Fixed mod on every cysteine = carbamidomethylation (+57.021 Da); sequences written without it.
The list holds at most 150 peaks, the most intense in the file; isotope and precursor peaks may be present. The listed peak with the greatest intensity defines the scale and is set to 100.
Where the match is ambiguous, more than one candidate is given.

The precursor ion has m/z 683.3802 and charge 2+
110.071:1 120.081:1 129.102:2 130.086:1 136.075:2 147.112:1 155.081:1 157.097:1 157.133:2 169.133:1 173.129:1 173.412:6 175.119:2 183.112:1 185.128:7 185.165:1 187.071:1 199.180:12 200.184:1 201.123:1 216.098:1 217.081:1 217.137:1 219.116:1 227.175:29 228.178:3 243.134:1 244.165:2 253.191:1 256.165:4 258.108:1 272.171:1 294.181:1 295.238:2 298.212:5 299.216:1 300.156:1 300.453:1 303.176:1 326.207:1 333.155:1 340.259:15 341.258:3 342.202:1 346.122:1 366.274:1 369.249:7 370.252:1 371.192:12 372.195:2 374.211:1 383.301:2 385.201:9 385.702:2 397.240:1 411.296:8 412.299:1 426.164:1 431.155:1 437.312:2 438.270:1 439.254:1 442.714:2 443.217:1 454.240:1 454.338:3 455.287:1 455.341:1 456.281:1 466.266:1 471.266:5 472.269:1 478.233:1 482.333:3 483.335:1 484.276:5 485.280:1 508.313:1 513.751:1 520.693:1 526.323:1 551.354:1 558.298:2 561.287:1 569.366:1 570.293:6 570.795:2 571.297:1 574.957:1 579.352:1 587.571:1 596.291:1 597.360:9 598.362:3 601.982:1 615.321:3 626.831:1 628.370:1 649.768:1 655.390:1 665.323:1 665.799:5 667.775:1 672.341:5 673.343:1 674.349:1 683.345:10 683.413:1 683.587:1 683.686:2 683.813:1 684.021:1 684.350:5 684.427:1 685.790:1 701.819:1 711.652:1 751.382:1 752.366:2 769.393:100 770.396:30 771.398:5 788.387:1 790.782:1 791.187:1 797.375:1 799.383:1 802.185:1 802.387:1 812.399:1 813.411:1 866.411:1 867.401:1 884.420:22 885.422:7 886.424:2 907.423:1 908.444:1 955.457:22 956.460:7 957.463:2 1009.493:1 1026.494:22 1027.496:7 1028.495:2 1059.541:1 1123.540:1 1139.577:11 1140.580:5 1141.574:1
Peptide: LLLAADPGGSPAQR
Match confidence: 99%
Mass error: +3.4 ppm
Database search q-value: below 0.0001
Organism: Homo sapiens
Measured neutral mass: 1364.746 Da
Residues the ladder does not order: none
Labelled peaks: 155.081: int(PG) | 157.133: int(LA-CO) | 175.119: y1 | 185.128: int(LA) | 187.071: int(AD) | 199.180: a2 | 200.184: a2 isotope | 227.175: b2 | 228.178: b2 isotope | 256.165: int(LAA) | 258.108: int(AAD) | 298.212: int(LLA) | 299.216: int(LLA) isotope | 303.176: y2 | 340.259: b3 | 369.249: int(LLAA) | 370.252: int(LLAA) isotope | 371.192: int(LAAD) | 372.195: int(LAAD) isotope | 374.211: y3 | 383.301: a4 | 385.201: y8++ | 385.702: y8++ isotope | 411.296: b4 | 412.299: b4 isotope | 442.714: y9++ | 443.217: y9++ isotope | 454.240: y4-NH3 | 454.338: a5 | 455.341: a5 isotope | 471.266: y4 | 472.269: y4 isotope | 478.233: y10++ | 482.333: b5 | 483.335: b5 isotope | 513.751: y11++ | 558.298: y5 | 561.287: y12-H2O++ | 569.366: a6 | 570.293: y12++ | 570.795: y12++ isotope | 571.297: y12++ 2nd isotope | 579.352: b6-H2O | 597.360: b6 | 598.362: b6 isotope | 615.321: y6 | 626.831: y13++ | 672.341: y7 | 673.343: y7 isotope | 674.349: y7 2nd isotope | 751.382: y8-H2O | 752.366: y8-NH3 | 769.393: y8 | 770.396: y8 isotope | 771.398: y8 2nd isotope | 866.411: y9-H2O | 867.401: y9-NH3 | 884.420: y9 | 885.422: y9 isotope | 886.424: y9 2nd isotope | 955.457: y10 | 956.460: y10 isotope | 957.463: y10 2nd isotope | 1026.494: y11 | 1027.496: y11 isotope | 1028.495: y11 2nd isotope | 1139.577: y12 | 1140.580: y12 isotope | 1141.574: y12 2nd isotope

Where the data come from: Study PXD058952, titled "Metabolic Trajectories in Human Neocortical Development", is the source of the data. Species: Homo sapiens. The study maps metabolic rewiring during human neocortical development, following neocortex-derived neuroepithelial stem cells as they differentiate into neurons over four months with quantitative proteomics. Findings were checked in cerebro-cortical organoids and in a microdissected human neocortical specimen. The peptides result from digestion with trypsin. Mass spectrometer: Orbitrap Fusion. Fragmentation method: HCD.